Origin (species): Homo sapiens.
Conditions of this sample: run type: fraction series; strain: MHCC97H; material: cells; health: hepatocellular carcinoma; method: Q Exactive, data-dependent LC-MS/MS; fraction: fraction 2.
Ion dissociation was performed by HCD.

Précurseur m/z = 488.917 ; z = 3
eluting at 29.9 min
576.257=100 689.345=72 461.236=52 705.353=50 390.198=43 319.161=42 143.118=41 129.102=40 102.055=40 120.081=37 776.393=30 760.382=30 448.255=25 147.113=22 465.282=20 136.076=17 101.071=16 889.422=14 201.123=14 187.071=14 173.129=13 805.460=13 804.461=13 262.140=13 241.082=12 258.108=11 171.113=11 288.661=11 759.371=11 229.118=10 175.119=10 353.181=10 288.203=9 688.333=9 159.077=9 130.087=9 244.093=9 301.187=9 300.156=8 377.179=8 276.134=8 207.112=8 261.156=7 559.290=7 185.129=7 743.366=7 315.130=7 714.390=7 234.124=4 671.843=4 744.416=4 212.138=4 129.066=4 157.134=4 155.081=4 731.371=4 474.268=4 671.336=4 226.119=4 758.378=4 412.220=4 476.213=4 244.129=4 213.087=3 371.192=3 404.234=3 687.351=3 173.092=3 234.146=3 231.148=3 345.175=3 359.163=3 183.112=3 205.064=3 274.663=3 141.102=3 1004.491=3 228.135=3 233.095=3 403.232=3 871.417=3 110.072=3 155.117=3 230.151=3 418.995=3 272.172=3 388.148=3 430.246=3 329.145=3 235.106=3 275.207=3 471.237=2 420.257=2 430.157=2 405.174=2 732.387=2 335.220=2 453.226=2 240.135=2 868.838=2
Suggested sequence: KTAFQEALDAAGDK
P(correct): 0.99
Chemical formula: C63H101N17O23 | Calculated monoisotopic mass: 1463.7256 Da | Cleavages seen: 12 of 13 | Source protein: Thioredoxin (TXN, P10599) | Protein's organism: Homo sapiens | Observed mass: 1463.729 Da
Assignments: 147.113 = y_1, 262.140 = y_2, 319.161 = y_3, 390.198 = y_4, 461.236 = y_5, 576.257 = y_6, 689.345 = y_7, 345.175 = y_7²⁺, 760.382 = y_8, 889.422 = y_9, 230.151 = b_2, 301.187 = b_3, 448.255 = b_4, 288.661 = b_5²⁺, 705.353 = b_6, 353.181 = b_6²⁺, 776.393 = b_7, 129.102 = y_1-H2O, 130.087 = y_1-NH3, 244.129 = y_2-H2O, 671.336 = y_7-H2O, 871.417 = y_9-H2O, 212.138 = b_2-H2O, 430.246 = b_4-H2O, 559.290 = b_5-NH3, 687.351 = b_6-H2O, 688.333 = b_6-NH3, 758.378 = b_7-H2O, 759.371 = b_7-NH3, 420.257 = a_4, 129.066 = AG internal, 155.081 = TA-H2O internal, 157.134 = AL-CO internal, 159.077 = DA-CO internal, 173.092 = TA internal, 185.129 = AL internal, 187.071 = DA internal, 201.123 = LD-CO internal, 229.118 = LD internal, 244.093 = AGD internal, 258.108 = QE internal, 276.134 = FQ internal, 300.156 = ALD internal, 315.130 = DAAG internal, 329.145 = QEA internal, 371.192 = ALDA internal, 405.174 = FQE internal, 476.213 = AFQE internal, 101.071 = Q immonium, 102.055 = E immonium, 120.081 = F immonium